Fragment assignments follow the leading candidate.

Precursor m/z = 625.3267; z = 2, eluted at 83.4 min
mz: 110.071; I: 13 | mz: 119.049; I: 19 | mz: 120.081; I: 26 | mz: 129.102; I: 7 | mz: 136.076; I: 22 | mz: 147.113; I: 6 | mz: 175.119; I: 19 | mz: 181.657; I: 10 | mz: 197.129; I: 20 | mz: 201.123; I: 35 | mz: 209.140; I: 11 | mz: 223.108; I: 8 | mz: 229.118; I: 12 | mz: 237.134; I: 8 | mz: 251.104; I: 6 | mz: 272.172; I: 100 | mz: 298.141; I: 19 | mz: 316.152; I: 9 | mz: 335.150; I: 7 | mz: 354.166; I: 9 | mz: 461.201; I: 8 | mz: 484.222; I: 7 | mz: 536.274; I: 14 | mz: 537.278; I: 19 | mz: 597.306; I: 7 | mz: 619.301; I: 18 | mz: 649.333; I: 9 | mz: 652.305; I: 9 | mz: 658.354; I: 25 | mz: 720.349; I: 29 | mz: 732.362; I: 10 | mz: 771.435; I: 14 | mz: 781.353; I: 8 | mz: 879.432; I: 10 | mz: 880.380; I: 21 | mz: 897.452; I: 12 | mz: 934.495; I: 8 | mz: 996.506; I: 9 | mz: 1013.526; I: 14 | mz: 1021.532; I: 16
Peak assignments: 175.12 = y1 +R, 272.17 = y2 +P, 658.35 = y6, 771.44 = y7 +I, 934.50 = y8 +Y, 1021.53 = y9 +S, 229.12 = b2 +DL, 316.15 = b3 +S, 298.14 = b3-H2O, 461.20 = b4-H2O, 732.36 = b7-H2O, 201.12 = a2, 223.11 = int. SY-CO, 251.10 = int. SY, 136.08 = imm(Y)
Peptide call: DLSYIGTLDPR
Confidence: 99%
Chemical formula: C55H88N14O19 | Explained intensity: 49% | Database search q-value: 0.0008 | From protein: Hypoxanthine-guanine phosphoribosyltransferase (hpt, P9WHQ9) | Taxon: Mycobacterium tuberculosis | Order not shown by the fragments: D1-L2, G6-D9
Likely co-fragmented peptide: SDPLHVTFVC[Carbamidomethyl]TGNIC[Carbamidomethyl]R (3+), giving 335.15 = y2, 619.30 = y5, 649.33 = b6, 720.35 = y6, 880.38 = y7, 897.45 = b8

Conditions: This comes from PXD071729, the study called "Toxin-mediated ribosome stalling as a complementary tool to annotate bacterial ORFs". The sample originates from Mycobacterium tuberculosis H37Rv. Cultures induced with anhydrotetracycline 36 h, labelled with azidohomoalanine 12 h; newly synthesized proteins captured on alkyne click-chemistry resin, on-column trypsin digestion; label-free LC-MS/MS on Orbitrap Eclipse. Peptides were generated by digestion with trypsin. MS instrument: Orbitrap Eclipse.